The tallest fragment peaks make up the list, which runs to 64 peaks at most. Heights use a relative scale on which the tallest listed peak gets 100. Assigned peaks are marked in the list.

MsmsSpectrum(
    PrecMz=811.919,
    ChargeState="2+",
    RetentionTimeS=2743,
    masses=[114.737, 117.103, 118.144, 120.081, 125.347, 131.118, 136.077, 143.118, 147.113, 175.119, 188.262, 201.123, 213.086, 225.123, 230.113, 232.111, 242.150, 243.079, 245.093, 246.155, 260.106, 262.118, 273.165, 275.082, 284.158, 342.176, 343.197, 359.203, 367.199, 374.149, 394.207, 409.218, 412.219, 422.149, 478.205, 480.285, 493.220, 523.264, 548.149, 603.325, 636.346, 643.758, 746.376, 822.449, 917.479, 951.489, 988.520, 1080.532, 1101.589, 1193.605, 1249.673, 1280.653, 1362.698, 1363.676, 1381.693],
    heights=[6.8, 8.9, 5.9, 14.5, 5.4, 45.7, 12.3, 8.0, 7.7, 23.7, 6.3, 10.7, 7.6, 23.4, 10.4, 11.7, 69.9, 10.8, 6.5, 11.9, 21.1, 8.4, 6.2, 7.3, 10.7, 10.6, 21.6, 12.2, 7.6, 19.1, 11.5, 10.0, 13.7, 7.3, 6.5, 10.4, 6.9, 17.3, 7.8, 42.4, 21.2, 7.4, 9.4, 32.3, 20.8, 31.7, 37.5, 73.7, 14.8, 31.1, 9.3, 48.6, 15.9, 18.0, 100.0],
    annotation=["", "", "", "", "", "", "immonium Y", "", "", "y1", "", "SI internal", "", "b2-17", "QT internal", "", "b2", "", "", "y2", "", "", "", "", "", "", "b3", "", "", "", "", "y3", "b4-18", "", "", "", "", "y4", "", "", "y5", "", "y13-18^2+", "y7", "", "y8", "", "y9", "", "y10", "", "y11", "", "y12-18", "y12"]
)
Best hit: IQTSIEESVLNYAR
Estimated confidence: secure, 99%
PTMs: none
Formula: C70H115N19O25
Monoisotopic mass: 1621.8312 Da
Matched intensity: 57%
Measured neutral mass: 1621.823 Da

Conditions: Protease: trypsin. MS/MS on Q Exactive HF, fragmentation by HCD.